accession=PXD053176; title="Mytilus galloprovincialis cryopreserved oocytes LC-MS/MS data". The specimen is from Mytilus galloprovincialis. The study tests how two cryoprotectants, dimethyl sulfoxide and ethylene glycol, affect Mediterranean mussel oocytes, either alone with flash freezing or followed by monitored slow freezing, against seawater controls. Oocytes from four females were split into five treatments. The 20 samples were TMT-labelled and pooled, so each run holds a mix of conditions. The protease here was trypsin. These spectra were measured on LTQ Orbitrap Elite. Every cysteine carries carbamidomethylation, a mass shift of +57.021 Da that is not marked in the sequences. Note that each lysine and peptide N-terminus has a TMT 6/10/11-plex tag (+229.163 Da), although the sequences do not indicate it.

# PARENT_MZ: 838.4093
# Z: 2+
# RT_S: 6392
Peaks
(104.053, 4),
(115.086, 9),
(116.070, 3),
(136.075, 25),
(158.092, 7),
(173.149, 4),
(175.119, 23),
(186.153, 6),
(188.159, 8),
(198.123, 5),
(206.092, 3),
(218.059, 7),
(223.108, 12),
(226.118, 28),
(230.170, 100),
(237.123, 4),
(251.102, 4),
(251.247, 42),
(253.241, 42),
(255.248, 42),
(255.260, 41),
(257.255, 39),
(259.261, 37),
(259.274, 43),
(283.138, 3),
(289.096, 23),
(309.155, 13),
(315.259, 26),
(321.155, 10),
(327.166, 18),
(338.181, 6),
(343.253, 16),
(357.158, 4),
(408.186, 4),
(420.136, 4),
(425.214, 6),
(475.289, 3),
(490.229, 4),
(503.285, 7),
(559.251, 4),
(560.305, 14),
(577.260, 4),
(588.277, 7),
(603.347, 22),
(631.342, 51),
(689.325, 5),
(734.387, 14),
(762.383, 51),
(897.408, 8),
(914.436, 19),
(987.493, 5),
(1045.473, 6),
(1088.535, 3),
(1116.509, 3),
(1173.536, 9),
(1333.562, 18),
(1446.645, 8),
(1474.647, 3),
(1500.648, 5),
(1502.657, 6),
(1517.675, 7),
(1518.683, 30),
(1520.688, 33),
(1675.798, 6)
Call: ICGAMPQTYSYR (99%)
Modified residues: only the fixed ones | Monoisotopic mass: 1674.8061 Da | Mass error: -1.2 ppm | Explained intensity: 53% | Bonds covered: 10 of 11 | Protein match: NADH dehydrogenase (Ubiquinone) 1 alpha subcomplex subunit 5 (MGAL_10B064617, A0A8B6FVU5) | Protein positions: 47-58 | Species: Mytilus galloprovincialis | Measured neutral mass: 1674.804 Da | Stretches of unproven order: P6-Q7
Fragment annotation:
ion	m/z
y1 +R	175.119
y2 +Y	338.181
y3 +S	425.214
y4 +Y	588.277
y5 +T	689.325
y7 +PQ	914.436
y8 +M	1045.473
y9 +A	1116.509
y10 +G	1173.536
y11 +C	1333.562
b1 +I	343.253
b2 +C	503.285
b3 +G	560.305
b4 +A	631.342
b5 +M	762.383
b7 +PQ	987.493
b8 +T	1088.535
y1-NH3	158.092
y2-NH3	321.155
y3-NH3	408.186
y7-NH3	897.408
a1	315.259
a2	475.289
a4	603.347
a5	734.387
internal CGA	289.096
internal PQT-H2O	309.155
internal PQT	327.166
internal MPQ	357.158
internal CGAM	420.136
internal PQTY	490.229
internal PQTYS	577.260
imm(M)	104.053
imm(Y)	136.075
whole tag	230.170